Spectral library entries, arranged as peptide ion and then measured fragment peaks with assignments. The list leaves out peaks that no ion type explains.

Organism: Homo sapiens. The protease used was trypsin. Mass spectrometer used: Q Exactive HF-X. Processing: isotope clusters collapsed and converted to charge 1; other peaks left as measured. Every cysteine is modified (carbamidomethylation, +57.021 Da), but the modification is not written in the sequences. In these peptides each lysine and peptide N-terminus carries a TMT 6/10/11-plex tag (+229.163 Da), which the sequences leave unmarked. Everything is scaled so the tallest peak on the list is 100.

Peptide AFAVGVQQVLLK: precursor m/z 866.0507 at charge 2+
120.081 9 imm. F
230.170 100 intact tag
273.212 9 a1
301.207 21 b1
376.276 82 y1
448.276 19 b2
489.360 19 y2
519.314 32 b3
602.445 18 y3
618.382 18 b4
675.404 20 b5
701.512 7 y4
774.472 15 b6
829.570 7 y5
902.531 10 b7
1030.594 18 b8
1113.721 18 y8
1129.654 8 b9
1731.096 69 precursor
Posterior probability: 0.99

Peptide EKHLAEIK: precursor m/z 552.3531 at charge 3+
110.071 64 imm. H
230.170 100 intact tag
331.218 8 a1
359.212 11 b1
376.276 45 y1
427.268 19 b3^2
483.811 7 b4^2
489.359 17 y2
618.403 10 y3
688.477 7 a2
689.440 29 y4
825.534 28 a3
Posterior probability: 0.99